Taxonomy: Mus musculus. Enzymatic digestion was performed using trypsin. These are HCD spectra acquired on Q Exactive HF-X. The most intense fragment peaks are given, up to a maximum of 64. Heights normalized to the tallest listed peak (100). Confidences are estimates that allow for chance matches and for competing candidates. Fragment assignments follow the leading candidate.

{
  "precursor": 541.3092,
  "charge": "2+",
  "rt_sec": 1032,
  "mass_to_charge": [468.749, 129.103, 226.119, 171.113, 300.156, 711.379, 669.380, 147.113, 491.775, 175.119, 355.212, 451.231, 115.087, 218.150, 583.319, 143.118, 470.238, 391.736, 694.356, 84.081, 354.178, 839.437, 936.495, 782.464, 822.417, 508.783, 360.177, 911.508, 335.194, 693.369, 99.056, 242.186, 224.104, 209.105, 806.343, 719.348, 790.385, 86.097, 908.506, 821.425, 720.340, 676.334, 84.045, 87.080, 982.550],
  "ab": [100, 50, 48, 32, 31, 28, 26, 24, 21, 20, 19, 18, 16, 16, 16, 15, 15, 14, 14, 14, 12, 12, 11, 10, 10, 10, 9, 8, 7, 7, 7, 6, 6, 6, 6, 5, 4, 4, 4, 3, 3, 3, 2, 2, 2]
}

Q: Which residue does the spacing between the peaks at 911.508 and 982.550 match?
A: Taking the difference yields 71.042, in agreement with alanine (A), residue mass 71.037.

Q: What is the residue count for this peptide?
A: Length: 10 residues.

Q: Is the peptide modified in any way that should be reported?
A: Modifications to report: none.

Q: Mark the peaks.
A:
175.119 → y1 +R
669.380 → y6
335.194 → y6 2+
782.464 → y7 +L
391.736 → y7 2+
911.508 → y8 +E
982.550 → y9 +A
491.775 → y9 2+
171.113 → b2 +VA
300.156 → b3 +E
143.118 → a2
84.045 → immonium E-H2O
84.081 → immonium K-NH3
86.097 → immonium L/I

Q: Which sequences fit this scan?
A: VAELKGHTAR
Estimated probability: 99%
Other possibilities: nothing close
Probable second peptide in the scan: GSPQQIDHAK (2+), giving y1 147.113, y2 218.150, y3 355.212, y4 470.238, y5 583.319, y6 711.379, y7 839.437, y8 936.495